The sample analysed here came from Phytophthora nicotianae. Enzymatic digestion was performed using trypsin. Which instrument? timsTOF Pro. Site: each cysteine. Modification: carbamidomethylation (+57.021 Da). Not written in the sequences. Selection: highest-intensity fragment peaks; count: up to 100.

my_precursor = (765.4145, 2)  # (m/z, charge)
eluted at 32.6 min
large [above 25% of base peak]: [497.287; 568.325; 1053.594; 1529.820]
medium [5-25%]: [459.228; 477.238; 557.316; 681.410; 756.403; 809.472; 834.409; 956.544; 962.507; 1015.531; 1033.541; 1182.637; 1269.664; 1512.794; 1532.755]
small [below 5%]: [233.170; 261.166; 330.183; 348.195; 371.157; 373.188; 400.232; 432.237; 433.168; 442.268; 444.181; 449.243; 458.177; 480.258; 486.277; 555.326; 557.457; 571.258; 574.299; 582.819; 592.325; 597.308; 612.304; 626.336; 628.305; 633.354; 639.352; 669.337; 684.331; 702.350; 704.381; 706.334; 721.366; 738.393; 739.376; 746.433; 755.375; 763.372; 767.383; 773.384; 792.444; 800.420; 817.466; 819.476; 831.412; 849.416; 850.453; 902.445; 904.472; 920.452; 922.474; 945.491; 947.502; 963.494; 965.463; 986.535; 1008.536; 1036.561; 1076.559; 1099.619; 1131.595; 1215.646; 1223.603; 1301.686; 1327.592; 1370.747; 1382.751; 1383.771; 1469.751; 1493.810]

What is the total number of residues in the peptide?
The peptide has 13 residues.

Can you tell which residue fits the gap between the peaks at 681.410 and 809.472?
That is a gap of 128.062, so it matches glutamine (Q) (residue mass 128.059).

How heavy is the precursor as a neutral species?
1528.814 Da, the result of (m/z minus 1.00728) times 2.

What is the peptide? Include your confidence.
FLSEPFQLAPPQR
ID confidence: secure

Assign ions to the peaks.
400.232 = y3+ | 497.287 = y4+ | 568.325 = y5+ | 681.410 = y6+ | 809.472 = y7+ | 956.544 = y8+ | 1053.594 = y9+ | 1182.637 = y10+ | 1269.664 = y11+ | 1382.751 = y12+ | 261.166 = b2+ | 348.195 = b3+ | 477.238 = b4+ | 574.299 = b5+ | 721.366 = b6+ | 849.416 = b7+ | 962.507 = b8+ | 1033.541 = b9+ | 480.258 = y4-NH3+ | 792.444 = y7-NH3+ | 1036.561 = y9-NH3+ | 582.819 = y10-H2O++ | 626.336 = y11-H2O++ | 330.183 = b3-H2O+ | 459.228 = b4-H2O+ | 831.412 = b7-H2O+ | 945.491 = b8-NH3+ | 1015.531 = b9-H2O+ | 233.170 = a2+ | 449.243 = a4+ | 756.403 = parent-H2O++ | 1529.820 = parent+ | 373.188 = int(PFQ) | 486.277 = int(PFQL) | 557.316 = int(PFQLA)

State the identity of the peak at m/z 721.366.
That's b6+ at m/z 721.366, in other words the first 6 residues (FLSEPF), charge 1+.

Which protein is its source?
RanBP2-type domain-containing protein (L916_13412, W2ILT6), residues 1069 to 1081; number of other genes with the same peptide: 2.